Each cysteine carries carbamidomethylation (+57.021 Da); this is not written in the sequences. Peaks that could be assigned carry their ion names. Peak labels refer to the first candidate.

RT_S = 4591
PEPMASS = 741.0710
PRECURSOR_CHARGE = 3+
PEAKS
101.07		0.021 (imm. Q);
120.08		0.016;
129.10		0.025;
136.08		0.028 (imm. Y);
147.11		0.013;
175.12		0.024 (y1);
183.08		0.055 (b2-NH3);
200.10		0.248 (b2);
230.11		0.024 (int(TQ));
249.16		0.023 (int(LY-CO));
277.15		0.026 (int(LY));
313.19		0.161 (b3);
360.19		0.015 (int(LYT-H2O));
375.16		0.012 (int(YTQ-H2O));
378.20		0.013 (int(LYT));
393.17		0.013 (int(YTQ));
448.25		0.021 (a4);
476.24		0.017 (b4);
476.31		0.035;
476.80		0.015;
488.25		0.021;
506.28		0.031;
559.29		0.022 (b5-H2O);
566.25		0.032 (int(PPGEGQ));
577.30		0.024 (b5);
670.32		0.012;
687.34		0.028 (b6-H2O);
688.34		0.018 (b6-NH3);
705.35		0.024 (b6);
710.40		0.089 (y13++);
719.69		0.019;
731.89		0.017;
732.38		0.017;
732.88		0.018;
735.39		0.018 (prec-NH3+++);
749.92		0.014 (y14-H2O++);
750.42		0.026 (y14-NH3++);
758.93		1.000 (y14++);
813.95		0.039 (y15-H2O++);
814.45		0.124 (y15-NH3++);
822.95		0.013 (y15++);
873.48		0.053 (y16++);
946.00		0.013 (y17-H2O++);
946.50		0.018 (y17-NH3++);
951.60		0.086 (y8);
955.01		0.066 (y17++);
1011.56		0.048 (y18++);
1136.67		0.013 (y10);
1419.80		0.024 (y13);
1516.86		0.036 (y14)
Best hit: AQLYTQPPGEGQPPLKELVR
Probability correct: 90%
Molecular formula: C100H161N27O30
Precursor mass error: +0.4 ppm
Matched intensity: 91%
Protein: Protein FAM83E (FAM83E, Q2M2I3)
Residues: 128-147
Protein's organism: Homo sapiens
Order not shown by the fragments: A1-Q2, P8-E10, G11-Q12, P13-V19

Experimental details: Biological source: Homo sapiens. Proteins were cut into peptides with trypsin. Precursors were fragmented using HCD.